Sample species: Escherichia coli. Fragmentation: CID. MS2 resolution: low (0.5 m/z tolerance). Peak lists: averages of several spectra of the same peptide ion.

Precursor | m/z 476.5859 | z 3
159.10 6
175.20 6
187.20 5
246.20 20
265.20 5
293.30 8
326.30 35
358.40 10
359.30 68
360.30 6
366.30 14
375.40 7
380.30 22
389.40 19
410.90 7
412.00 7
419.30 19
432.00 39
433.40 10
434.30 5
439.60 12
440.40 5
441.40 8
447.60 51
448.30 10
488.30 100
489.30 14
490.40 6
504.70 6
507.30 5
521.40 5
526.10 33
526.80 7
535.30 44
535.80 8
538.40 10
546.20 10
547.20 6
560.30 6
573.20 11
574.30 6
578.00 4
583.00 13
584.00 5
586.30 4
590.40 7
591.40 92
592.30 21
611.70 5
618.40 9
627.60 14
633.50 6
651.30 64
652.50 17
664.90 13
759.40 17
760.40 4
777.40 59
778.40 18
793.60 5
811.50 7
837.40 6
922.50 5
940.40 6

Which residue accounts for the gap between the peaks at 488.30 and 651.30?
Difference 163.00, in line with tyrosine (Y) (residue mass 163.06).

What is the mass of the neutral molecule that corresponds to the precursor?
The neutral mass is 1426.736 Da, from (m/z − 1.00728) × 3.

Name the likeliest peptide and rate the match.
RYLGTWYEIAR (99%)

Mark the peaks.
175.20 -> y1+; 246.20 -> y2+; 359.30 -> y3+; 488.30 -> y4+; 651.30 -> y5+; 326.30 -> y5++; 837.40 -> y6+; 419.30 -> y6++; 433.40 -> b3+; 591.40 -> b5+; 777.40 -> b6+; 389.40 -> b6++; 940.40 -> b7+; 535.30 -> b8++; 759.40 -> b6-H2O+; 380.30 -> b6-H2O++; 922.50 -> b7-H2O+; 583.00 -> b9-H2O++; 618.40 -> b10-H2O++; 627.60 -> b10++ or y10-H2O++; 159.10 -> W immonium; 360.30 -> y3+ isotope; 489.30 -> y4+ isotope; 592.30 -> b5+ isotope; 778.40 -> b6+ isotope

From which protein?
Outer membrane lipoprotein Blc (blc, P0A901), residues 38 to 48.

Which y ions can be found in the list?
y1, y2, y3, y4, y5 and y6.

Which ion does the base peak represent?
The signal at m/z 488.30 corresponds to y4+, namely the last 4 residues (EIAR), charge 1+.

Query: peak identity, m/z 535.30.
Peak m/z 535.30 -> b8++: the first 8 residues (RYLGTWYE), charge 2+.